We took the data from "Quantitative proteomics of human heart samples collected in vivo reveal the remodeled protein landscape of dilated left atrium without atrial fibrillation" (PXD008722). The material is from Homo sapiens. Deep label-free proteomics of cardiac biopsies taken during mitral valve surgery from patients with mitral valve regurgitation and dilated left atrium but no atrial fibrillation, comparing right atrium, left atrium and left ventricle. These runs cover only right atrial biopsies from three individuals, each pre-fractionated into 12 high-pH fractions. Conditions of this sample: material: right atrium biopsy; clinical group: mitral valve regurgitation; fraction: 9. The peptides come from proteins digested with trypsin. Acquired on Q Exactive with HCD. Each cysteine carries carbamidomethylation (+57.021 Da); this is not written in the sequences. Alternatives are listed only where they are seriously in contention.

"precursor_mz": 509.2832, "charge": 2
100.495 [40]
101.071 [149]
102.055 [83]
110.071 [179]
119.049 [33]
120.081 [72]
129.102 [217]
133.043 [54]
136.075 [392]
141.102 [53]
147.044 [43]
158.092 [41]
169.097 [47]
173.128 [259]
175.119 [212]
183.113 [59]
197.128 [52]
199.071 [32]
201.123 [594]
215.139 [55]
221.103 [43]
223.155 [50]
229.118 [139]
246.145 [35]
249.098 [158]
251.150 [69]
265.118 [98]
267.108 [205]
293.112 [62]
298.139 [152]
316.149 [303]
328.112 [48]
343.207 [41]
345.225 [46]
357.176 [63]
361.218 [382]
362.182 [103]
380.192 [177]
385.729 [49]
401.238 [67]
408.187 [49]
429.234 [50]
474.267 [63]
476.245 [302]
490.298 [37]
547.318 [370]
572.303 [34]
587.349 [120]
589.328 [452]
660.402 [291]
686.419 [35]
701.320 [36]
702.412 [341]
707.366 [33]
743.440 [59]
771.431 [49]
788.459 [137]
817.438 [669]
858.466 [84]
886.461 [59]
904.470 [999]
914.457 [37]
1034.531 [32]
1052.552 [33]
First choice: ISDILN[+0.9840]SVR [99%]
PTMs: deamidation on N6; Chemical formula: C43H76N12O16; Monoisotopic mass: 1016.5502 Da; Precursor mass error: +1.6 ppm; Explained intensity: 55%; Backbone bonds with an ion: 7 of 8; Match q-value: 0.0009; Protein match: Calcium/calmodulin-dependent protein kinase type II subunit beta (CAMK2B, Q13554); Taxon: Homo sapiens; Residues the ladder does not order: S7-V8
Assignments:
y1-NH3	158.09
a2	173.13
y1	175.12
b2-H2O	183.11
b2	201.12
int. DI	229.12
b3-H2O	298.14
b3	316.15
y3-H2O	343.21
y3	361.22
a4	401.24
b4	429.23
y4	476.25
y5-NH3	572.30
y5	589.33
y6	702.41
y7	817.44
y8-H2O	886.46
y8	904.47